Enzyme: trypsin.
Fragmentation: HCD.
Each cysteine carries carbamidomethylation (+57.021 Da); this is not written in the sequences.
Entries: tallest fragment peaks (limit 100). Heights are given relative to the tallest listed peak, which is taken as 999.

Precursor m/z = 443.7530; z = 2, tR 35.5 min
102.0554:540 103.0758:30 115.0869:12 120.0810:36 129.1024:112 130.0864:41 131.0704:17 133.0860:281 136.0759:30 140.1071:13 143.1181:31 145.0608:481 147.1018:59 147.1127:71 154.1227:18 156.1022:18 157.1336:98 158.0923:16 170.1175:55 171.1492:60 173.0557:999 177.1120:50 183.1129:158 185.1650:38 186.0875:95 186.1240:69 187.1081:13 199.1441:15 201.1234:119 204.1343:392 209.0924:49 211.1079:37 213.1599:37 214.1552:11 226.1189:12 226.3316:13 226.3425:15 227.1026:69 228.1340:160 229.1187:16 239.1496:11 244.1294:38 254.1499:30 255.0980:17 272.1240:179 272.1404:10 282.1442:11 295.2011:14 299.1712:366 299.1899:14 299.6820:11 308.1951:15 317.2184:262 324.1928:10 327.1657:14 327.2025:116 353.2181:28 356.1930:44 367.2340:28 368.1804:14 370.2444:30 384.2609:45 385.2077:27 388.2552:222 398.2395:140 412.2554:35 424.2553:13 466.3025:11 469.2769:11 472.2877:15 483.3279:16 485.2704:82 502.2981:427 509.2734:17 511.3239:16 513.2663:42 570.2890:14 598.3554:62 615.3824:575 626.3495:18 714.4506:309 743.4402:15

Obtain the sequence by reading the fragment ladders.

Neutral precursor mass: 885.491 Da, from m/z 443.7530 at charge 2+.

y series, reading in from the C-terminus, initial value water plus a proton (19.018):
y1 147.1127: +128.0949 = K
y2 204.1343: +57.0216 = G
y3 317.2184: +113.0841 = L/I
y4 388.2552: +71.0368 = A
y5 502.2981: +114.0429 = N
y6 615.3824: +113.0843 = L/I
y7 714.4506: +99.0682 = V
Beyond the last y ion, up to the whole peptide (MH+): 172.05 = a gap that could be D + G

b series | from N-terminus | start H+ (1.007):
b ion 173.0557: +172.0484 = a gap that could be D + G
b ion 272.1240: +99.0683 = V
b ion 385.2077: +113.0837 = L/I
b ion 570.2890: +185.0813 = a gap that could be A + N, or G + Q
From the final b ion to the whole peptide (MH+ minus water): 298.20 = a stretch that the mass alone does not identify

These singly charged ions give only part of the sequence: <172.0484>VLNALGK. Each L may be isoleucine.

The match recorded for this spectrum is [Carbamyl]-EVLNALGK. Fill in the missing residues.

172.0484 = [Carbamyl]-E (calculated 172.048)
Its calculated mass is 885.492 Da, and the precursor gives 885.491.

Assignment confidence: probable, 90%
Matched peaks:
- 102.0554: immonium E
- 129.1024: y1-H2O+
- 130.0864: y1-NH3+
- 145.0608: a1+
- 147.1127: y1+
- 158.0923: int. NA-CO
- 173.0557: b1+
- 185.1650: int. VL-CO
- 186.0875: int. NA
- 186.1240: y2-H2O+
- 187.1081: y2-NH3+
- 204.1343: y2+
- 213.1599: int. VL
- 228.1340: int. LN
- 244.1294: a2+
- 272.1240: b2+
- 299.1712: int. LNA
- 299.6820: y6-NH3++
- 308.1951: y6++
- 317.2184: y3+
- 327.2025: int. VLN
- 356.1930: int. NALG
- 370.2444: y4-H2O+
- 385.2077: b3+
- 388.2552: y4+
- 398.2395: int. VLNA
- 412.2554: int. LNAL
- 485.2704: y5-NH3+
- 502.2981: y5+
- 570.2890: b5+
- 598.3554: y6-NH3+
- 615.3824: y6+
- 714.4506: y7+